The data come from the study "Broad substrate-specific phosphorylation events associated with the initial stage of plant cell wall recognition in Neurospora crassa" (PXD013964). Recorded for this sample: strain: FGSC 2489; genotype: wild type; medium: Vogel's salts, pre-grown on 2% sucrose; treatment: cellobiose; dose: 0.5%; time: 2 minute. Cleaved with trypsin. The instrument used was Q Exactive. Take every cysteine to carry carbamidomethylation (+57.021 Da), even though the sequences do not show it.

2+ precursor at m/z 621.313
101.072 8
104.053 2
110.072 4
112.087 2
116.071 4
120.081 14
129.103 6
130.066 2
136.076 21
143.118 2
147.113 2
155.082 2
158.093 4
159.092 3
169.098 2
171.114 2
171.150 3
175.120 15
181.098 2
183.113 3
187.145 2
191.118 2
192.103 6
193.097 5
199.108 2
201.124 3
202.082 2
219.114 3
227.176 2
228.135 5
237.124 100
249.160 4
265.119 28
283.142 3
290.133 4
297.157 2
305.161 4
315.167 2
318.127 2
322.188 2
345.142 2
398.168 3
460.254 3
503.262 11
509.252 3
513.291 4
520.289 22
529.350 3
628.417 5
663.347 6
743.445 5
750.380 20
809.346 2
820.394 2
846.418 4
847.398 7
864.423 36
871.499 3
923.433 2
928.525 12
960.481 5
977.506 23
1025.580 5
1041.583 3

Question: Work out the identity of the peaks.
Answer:
ion	m/z
y1	175.120
y2	322.188
y4	520.289
y5	663.347
y6	750.380
y7	864.423
y8	977.506
b2	265.119
y1-NH3	158.093
y2-NH3	305.161
y4-NH3	503.262
y7-H2O	846.418
y7-NH3	847.398
y8-NH3	960.481
a2	237.124
internal-PT-CO	171.114
internal-PT-H2O	181.098
internal-PT	199.108
internal-NS	202.082
internal-IN	228.135
internal-INS-H2O	297.157
internal-INS	315.167
internal-NSE[Methyl]	345.142
imm R-NH3	112.087
imm F	120.081
imm Y	136.076

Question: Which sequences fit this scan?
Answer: TYINSE[Methyl]PTFR (prob. 0.90)